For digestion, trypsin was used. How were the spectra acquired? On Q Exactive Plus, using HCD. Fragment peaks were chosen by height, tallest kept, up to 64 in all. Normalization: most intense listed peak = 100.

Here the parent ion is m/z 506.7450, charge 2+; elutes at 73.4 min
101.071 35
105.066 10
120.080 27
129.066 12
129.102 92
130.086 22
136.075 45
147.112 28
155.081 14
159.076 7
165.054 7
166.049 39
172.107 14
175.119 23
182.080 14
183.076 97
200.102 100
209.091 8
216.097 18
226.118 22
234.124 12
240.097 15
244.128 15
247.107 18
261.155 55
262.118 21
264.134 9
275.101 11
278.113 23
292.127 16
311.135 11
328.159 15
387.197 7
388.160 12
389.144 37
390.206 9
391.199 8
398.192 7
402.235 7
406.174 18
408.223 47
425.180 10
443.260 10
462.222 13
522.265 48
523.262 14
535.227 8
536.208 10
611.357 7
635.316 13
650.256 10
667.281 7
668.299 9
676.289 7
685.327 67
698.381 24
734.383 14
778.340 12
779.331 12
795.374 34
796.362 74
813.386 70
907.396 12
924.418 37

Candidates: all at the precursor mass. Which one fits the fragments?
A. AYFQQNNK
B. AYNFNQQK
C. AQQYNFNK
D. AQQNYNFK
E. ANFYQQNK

The answer is C, AQQYNFNK. b and y ion matches: 2 for A, 1 for B, 8 for C, 6 for D and 2 for E.

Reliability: very high
Assignments: 101.07 = immonium Q | 120.08 = immonium F | 129.10 = y1-H2O+ | 130.09 = y1-NH3+ | 136.08 = immonium Y | 147.11 = y1+ | 172.11 = a2+ | 183.08 = b2-NH3+ | 200.10 = b2+ | 234.12 = NF-CO internal | 244.13 = y2-NH3+ | 261.16 = y2+ | 262.12 = NF internal | 264.13 = QY-CO internal | 278.11 = YN internal | 292.13 = QY internal | 311.14 = b3-NH3+ | 328.16 = b3+ | 391.20 = y3-NH3+ | 406.17 = QYN internal | 408.22 = y3+ | 425.18 = YNF internal | 522.27 = y4+ | 668.30 = y5-NH3+ | 685.33 = y5+ | 796.36 = y6-NH3+ | 813.39 = y6+ | 924.42 = y7-NH3+